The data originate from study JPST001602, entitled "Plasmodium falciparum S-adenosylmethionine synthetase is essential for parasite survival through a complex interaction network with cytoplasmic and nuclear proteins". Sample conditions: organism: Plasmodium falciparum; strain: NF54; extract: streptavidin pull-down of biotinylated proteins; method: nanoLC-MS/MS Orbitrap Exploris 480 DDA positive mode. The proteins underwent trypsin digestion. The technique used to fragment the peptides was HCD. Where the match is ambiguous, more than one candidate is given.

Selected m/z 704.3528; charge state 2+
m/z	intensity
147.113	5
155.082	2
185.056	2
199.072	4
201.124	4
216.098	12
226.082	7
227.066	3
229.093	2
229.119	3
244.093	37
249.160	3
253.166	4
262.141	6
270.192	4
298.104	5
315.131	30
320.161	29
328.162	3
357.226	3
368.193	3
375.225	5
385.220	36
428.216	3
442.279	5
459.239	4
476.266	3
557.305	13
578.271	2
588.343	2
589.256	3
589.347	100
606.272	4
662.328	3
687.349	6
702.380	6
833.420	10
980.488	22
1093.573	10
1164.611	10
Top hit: NEALFMNNVIDK
Assignment confidence: 99%
Competing matches: n/a
Mods: none; Formula: C61H98N16O20S; Mass error: +3.3 ppm; Bond coverage: 9 of 11; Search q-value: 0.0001; Neutral mass: 1406.691 Da
Ion assignments: 147.113 = y1; 201.124 = internal-ID-CO; 216.098 = a2; 226.082 = b2-H2O; 227.066 = b2-NH3; 229.093 = internal-NN; 229.119 = internal-ID; 244.093 = b2; 262.141 = y2; 298.104 = b3-NH3; 315.131 = b3; 328.162 = internal-NNV; 375.225 = y3; 428.216 = b4; 588.343 = y5; 702.380 = y6; 833.420 = y7; 980.488 = y8; 1093.573 = y9; 1164.611 = y10